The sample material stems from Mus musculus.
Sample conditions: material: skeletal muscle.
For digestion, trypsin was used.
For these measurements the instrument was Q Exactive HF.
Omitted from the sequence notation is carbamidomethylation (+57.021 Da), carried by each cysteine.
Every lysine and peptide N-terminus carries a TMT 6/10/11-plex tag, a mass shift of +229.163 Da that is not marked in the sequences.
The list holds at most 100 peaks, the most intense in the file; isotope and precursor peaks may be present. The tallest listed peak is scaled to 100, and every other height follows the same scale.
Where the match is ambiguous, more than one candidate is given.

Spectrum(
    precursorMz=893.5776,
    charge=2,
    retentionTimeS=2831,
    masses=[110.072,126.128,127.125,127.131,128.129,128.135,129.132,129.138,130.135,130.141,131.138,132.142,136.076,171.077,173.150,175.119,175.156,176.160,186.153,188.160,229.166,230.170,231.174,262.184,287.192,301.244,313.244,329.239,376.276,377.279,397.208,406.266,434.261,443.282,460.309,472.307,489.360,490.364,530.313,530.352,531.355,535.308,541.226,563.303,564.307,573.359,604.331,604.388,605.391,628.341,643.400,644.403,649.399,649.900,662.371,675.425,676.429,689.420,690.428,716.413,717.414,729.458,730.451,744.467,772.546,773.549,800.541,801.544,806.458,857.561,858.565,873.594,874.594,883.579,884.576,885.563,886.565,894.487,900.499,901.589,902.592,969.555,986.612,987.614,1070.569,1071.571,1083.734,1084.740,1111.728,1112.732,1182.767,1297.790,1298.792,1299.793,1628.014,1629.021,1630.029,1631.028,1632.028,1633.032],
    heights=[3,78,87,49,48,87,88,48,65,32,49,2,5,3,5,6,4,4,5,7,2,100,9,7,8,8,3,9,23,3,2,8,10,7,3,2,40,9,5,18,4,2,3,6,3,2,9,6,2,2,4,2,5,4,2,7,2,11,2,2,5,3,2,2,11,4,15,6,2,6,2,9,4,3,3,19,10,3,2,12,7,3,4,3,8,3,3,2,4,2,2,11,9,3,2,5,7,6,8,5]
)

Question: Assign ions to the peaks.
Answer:
126.13 reporter
127.13 reporter
127.13 reporter
128.13 reporter
128.14 reporter
129.13 reporter
129.14 reporter
130.14 reporter
130.14 reporter
131.14 reporter
132.14 reporter 13C
230.17 intact tag
231.17 intact tag 13C
301.24 a1
329.24 b1
376.28 y1
377.28 y1 13C
397.21 int(PIAD)
443.28 b2
489.36 y2
490.36 y2 13C
573.36 int(NKT)
604.39 y3
605.39 y3 13C
649.40 b8^2
649.90 b8^2 13C
675.43 y4
676.43 y4 13C
729.46 y9^2
772.55 a3
773.55 a3 13C
800.54 b3
801.54 b3 13C
873.59 a4
874.59 a4 13C
883.58 b4-18
884.58 b4-18 13C
885.56 y6
886.57 y6 13C
901.59 b4
902.59 b4 13C
986.61 y7
987.61 y7 13C
1083.73 a6
1084.74 a6 13C
1111.73 b6
1112.73 b6 13C
1182.77 b7
1297.79 b8
1298.79 b8 13C
1299.79 b8 13C2

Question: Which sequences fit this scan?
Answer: VNKTPIADLK
Confidence in the match: 99%
Alternatives: none close

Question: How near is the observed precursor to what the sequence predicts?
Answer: Expected m/z 893.5739; deviation +4.1 ppm.

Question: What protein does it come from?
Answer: Titin (Ttn, A2ASS6), residues 19541 to 19550.

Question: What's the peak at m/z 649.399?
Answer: At m/z 649.399: b8^2, corresponding to the first 8 residues (VNKTPIAD), charge 2+.